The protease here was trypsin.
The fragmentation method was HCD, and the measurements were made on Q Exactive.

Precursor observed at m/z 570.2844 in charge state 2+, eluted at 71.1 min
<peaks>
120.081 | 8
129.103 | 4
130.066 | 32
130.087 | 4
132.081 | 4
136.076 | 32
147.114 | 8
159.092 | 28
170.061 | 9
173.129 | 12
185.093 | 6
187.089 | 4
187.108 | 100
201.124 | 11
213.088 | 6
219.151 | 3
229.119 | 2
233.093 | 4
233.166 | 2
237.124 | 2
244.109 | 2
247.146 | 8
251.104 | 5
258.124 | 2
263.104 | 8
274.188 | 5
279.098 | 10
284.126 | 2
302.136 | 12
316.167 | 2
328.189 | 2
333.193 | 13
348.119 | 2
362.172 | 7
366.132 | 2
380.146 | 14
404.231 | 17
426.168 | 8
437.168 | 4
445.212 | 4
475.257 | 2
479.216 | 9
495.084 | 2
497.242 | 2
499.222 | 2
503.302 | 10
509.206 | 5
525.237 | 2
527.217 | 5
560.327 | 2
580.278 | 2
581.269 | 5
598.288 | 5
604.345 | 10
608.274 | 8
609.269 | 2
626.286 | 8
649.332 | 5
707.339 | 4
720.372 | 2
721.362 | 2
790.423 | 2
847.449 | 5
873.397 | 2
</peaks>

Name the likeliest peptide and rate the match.
VTYDFVLDPA (very high, 99%)

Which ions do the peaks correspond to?
120.081 imm(F)
136.076 imm(Y)
173.129 a_2
185.093 int DP-CO
187.108 y_2
201.124 b_2
213.088 int DP
219.151 int FV-CO
229.119 int LD
247.146 int FV
251.104 int YD-CO
263.104 int DF
279.098 int YD
284.126 y_3-H2O
302.136 y_3
328.189 int VLD
362.172 int DFV
380.146 int TYD
426.168 int YDF
475.257 int DFVL
479.216 b_4
525.237 int YDFV
527.217 int TYDF
598.288 a_5
608.274 b_5-H2O
626.286 b_5
707.339 b_6-H2O